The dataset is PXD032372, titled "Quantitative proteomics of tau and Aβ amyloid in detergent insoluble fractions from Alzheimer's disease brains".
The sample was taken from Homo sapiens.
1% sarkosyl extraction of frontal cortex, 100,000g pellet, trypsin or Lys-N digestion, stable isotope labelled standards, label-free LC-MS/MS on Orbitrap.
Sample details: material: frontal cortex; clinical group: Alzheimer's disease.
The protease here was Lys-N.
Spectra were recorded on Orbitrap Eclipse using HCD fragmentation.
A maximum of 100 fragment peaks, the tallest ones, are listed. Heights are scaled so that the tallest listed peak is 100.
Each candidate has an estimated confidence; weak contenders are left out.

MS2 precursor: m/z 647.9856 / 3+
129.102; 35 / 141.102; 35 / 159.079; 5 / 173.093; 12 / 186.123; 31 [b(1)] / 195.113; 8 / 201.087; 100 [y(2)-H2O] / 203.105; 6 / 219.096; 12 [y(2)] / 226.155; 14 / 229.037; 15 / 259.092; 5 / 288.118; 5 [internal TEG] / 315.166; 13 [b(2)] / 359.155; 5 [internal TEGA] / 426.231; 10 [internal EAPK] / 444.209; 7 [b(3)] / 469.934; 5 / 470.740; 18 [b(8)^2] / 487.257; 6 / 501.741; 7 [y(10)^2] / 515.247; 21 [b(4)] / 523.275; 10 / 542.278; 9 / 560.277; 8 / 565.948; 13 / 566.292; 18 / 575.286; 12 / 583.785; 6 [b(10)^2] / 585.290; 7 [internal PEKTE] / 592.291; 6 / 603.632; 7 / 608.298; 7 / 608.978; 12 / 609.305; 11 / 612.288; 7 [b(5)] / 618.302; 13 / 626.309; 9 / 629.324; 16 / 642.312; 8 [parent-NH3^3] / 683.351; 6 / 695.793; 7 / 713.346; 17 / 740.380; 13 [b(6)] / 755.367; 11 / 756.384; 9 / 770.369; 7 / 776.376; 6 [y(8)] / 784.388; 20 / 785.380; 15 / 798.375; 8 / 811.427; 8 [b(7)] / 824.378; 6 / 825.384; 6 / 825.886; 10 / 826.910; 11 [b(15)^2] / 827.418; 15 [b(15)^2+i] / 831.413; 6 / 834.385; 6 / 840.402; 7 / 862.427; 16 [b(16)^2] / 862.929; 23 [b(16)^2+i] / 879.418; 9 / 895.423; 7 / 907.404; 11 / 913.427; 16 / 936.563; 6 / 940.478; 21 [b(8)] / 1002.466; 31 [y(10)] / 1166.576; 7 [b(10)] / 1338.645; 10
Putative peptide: [Carbamidomethyl]-KEEAPKAEPEKTEGAAEA
Probability: 60%
Not ruled out: K[Carbamidomethyl]EEAPKAEPEKTEGAAEA 15%; KE[Carbamidomethyl]EAPKAEPEKTEGAAEA 10%
The doubt is over which residue is modified.
Species: Homo sapiens
Measured neutral mass: 1940.935 Da